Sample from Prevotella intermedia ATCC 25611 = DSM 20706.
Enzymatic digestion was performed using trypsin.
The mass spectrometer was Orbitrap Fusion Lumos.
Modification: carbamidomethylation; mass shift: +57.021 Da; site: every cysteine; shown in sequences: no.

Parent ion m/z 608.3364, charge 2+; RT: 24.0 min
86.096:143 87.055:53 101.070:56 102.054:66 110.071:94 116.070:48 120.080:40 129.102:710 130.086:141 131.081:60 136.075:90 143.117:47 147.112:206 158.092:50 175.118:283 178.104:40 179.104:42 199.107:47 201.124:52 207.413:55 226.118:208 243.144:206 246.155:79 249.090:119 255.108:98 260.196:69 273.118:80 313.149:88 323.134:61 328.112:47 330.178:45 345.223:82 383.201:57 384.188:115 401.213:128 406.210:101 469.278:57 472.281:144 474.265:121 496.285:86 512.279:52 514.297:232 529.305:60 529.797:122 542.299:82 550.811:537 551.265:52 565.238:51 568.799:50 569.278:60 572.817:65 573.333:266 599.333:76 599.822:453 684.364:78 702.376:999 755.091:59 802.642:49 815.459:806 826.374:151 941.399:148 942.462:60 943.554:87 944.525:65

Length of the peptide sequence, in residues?
11 amino acid residues.

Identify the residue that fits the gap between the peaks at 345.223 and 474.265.
The interval measures 129.042 and matches glutamate (E), residue mass 129.043.

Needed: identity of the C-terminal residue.
R = arginine.

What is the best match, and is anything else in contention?
ASNKIEVEVAR
Probability correct: 0.99
Also possible: none

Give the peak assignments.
{"175.12": "y1", "246.16": "y2", "345.22": "y3", "474.27": "y4", "573.33": "y5", "702.38": "y6", "815.46": "y7", "943.55": "y8", "472.28": "y8^2", "529.31": "y9^2", "572.82": "y10^2", "273.12": "b3", "401.21": "b4", "514.30": "b5", "158.09": "y1-NH3", "684.36": "y6-H2O", "255.11": "b3-H2O", "383.20": "b4-H2O", "384.19": "b4-NH3", "496.29": "b5-H2O", "512.28": "b10-H2O^2", "131.08": "a2", "599.33": "precursor-H2O^2", "599.82": "precursor-NH3^2", "243.14": "int. NK", "330.18": "int. SNK", "86.10": "Imm-L/I", "87.06": "Imm-N", "102.05": "Imm-E"}